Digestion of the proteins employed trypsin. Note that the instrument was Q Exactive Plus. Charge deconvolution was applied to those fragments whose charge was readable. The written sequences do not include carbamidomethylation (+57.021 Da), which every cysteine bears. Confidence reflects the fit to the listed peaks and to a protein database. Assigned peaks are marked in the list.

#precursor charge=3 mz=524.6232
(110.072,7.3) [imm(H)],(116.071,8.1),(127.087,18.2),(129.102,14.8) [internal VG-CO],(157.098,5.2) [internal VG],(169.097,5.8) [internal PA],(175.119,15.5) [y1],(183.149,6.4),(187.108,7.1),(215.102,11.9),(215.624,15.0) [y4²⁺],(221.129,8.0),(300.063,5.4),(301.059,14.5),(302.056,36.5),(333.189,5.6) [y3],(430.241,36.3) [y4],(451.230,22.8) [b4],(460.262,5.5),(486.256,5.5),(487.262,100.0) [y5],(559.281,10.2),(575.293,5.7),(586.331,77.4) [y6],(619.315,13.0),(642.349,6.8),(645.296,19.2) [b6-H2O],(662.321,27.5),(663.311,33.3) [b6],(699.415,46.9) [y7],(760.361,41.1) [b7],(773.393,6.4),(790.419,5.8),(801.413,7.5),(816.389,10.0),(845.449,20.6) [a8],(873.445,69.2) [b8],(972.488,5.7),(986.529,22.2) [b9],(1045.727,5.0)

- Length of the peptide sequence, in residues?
  It contains 15 residues.

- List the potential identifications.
  IAHEPDPLLVGPASR, high

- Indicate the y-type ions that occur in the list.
  y1, y3, y4, y5, y6 and y7.

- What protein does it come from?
  GDP-polyphosphate phosphotransferase (ppk2, Q9I6Z1), residues 318 to 332.